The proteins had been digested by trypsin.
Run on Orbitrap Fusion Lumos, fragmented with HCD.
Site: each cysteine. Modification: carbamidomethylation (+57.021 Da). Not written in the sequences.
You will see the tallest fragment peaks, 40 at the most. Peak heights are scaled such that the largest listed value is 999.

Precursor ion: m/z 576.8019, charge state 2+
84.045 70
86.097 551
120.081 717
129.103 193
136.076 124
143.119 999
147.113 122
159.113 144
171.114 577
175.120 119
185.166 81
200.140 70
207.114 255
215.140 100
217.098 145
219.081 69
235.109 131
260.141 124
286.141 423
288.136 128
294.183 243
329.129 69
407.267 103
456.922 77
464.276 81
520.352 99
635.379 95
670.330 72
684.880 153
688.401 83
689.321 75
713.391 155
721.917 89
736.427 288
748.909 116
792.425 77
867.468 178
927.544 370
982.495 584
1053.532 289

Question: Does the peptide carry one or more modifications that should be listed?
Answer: None to report.

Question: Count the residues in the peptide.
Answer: 10 residues long.

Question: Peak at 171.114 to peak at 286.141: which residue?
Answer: A residue mass of 115.027, that of aspartate (D), matches the observed gap of 115.027.

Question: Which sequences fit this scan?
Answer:
1) VADMTDLIFK (0.99)

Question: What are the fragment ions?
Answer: 147.113 = y1, 294.183 = y2, 407.267 = y3, 520.352 = y4, 635.379 = y5, 736.427 = y6, 867.468 = y7, 982.495 = y8, 1053.532 = y9, 171.114 = b2, 286.141 = b3, 129.103 = y1-H2O, 143.119 = a2, 86.097 = imm L/I, 120.081 = imm F

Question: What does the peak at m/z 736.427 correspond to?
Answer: The ion at m/z 736.427 is y6, corresponding to the last 6 residues (TDLIFK), charge 1+.